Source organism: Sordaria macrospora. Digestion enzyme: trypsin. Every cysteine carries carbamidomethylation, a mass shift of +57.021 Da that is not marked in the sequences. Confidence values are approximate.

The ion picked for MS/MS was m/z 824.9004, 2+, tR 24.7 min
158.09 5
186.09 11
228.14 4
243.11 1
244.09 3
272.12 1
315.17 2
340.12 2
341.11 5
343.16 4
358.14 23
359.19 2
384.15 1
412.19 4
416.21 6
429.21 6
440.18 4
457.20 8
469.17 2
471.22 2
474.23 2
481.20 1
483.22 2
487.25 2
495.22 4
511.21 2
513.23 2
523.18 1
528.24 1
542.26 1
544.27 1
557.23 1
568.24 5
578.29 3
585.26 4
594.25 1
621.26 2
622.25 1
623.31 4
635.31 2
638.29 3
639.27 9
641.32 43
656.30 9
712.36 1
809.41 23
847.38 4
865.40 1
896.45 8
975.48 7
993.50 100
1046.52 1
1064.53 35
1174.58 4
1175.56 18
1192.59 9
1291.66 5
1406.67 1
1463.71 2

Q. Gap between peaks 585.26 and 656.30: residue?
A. It works out to 71.04, which fits alanine (A) (residue mass 71.04).

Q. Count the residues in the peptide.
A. A total of 18 residues.

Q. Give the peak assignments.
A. [(158.09, "a2"), (186.09, "b2"), (228.14, "VQ internal"), (243.11, "b3"), (244.09, "AGD internal"), (272.12, "GDV internal"), (340.12, "b4-H2O"), (341.11, "b4-NH3"), (343.16, "DVQ internal"), (358.14, "b4"), (359.19, "y3"), (416.21, "y4"), (429.21, "a5"), (440.18, "b5-NH3"), (457.20, "b5"), (487.25, "y5"), (495.22, "PGAGPD internal"), (544.27, "y6"), (568.24, "b6-NH3"), (585.26, "b6"), (623.31, "y7-H2O"), (638.29, "b7-H2O"), (639.27, "b7-NH3"), (641.32, "y7"), (656.30, "b7"), (712.36, "y8"), (809.41, "y9"), (896.45, "y10"), (975.48, "y11-H2O"), (993.50, "y11"), (1046.52, "y12-H2O"), (1064.53, "y12"), (1174.58, "y13-H2O"), (1175.56, "y13-NH3"), (1192.59, "y13"), (1291.66, "y14"), (1463.71, "y16")]

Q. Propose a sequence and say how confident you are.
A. NAGDVQAPSPAPGAGPDK, 99%

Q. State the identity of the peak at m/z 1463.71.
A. m/z: 1463.71 | Ion: y16 | Description: the last 16 residues (GDVQAPSPAPGAGPDK), charge 1+

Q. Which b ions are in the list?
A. b2, b3, b4, b5, b6 and b7.

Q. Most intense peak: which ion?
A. The peak at m/z 993.50 is y11: the last 11 residues (PSPAPGAGPDK), charge 1+.

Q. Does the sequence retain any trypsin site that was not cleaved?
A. No missed sites.